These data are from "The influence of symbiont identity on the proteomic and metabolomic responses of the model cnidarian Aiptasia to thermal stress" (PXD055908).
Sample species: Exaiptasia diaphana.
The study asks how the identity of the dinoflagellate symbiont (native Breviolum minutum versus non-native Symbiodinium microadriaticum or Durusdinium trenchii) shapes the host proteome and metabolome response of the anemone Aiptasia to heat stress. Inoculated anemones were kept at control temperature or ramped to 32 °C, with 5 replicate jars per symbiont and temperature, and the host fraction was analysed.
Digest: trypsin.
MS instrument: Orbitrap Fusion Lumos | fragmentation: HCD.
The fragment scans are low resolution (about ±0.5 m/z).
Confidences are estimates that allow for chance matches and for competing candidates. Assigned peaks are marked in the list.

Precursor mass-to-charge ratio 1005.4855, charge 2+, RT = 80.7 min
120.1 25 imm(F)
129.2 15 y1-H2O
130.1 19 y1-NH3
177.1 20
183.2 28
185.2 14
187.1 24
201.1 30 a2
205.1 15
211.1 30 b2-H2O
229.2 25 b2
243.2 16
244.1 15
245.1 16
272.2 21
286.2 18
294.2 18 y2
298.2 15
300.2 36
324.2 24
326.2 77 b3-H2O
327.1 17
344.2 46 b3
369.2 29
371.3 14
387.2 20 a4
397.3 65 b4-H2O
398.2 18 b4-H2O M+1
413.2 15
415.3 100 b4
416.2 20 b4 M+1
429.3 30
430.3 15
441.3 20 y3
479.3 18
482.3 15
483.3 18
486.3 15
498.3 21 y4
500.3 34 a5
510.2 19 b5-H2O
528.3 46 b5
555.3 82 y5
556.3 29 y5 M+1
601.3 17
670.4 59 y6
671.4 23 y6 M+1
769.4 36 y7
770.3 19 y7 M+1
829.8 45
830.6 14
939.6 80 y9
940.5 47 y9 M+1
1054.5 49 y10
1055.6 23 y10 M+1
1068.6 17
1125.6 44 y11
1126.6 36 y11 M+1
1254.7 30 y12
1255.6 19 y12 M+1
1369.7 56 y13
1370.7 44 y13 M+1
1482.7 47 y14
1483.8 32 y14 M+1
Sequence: EVDAIIDEADGLVDGGFFK
Est. probability: 99%
PTMs: none
Formula: C90H136N20O32
Calculated mass: 2008.9630 Da
Precursor error: -3.2 ppm
Matched intensity: 72%
Cleavages seen: 15 of 18
Taxon: Exaiptasia diaphana
Precursor neutral mass: 2008.956 Da
Stretches of unproven order: E1-V2, G11-L12, F18-K19